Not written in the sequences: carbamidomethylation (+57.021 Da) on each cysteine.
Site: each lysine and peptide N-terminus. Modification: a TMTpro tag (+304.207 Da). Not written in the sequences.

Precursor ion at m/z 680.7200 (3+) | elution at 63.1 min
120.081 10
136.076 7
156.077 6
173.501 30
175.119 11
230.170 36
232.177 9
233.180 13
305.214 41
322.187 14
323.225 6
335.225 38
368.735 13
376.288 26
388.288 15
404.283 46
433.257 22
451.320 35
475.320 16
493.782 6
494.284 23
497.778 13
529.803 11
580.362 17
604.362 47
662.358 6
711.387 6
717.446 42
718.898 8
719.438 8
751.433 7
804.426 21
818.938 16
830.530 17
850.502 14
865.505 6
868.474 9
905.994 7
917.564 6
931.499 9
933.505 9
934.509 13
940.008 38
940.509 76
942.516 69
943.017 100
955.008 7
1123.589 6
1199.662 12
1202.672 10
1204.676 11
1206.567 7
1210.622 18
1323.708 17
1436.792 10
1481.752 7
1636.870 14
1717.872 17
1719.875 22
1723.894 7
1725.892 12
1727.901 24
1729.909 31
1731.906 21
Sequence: VAELLSEEEREK (0.99)
Modified residues: only the fixed ones
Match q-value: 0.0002
Protein: Janus kinase and microtubule interacting protein 3 (Jakmip3, D3ZXX4)
Taxon: Rattus norvegicus
Neutral mass: 2039.138 Da
Residues whose order the peaks leave open: none
Peaks accounted for:
- 604.362: b3
- 404.283: b1
- 717.446: b4
- 305.214: tag ion
- 451.320: y1
- 376.288: a1
- 433.257: y4^2
- 1210.622: y7
- 1323.708: y8
- 830.530: b5
- 580.362: y2
- 475.320: b2
- 818.938: y11^2
- 1636.870: y11
- 368.735: y3^2
- 497.778: y5^2
- 1436.792: y9
- 719.438: y3-NH3
- 718.898: y9^2
- 662.358: y8^2
- 917.564: b6
- 865.505: y4
- 1123.589: y6

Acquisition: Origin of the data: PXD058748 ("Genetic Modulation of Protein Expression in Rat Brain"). Source organism: Rattus norvegicus. Recorded for this sample: material: whole brain. Cleavage enzyme: trypsin. Acquisition: HCD on Orbitrap Fusion.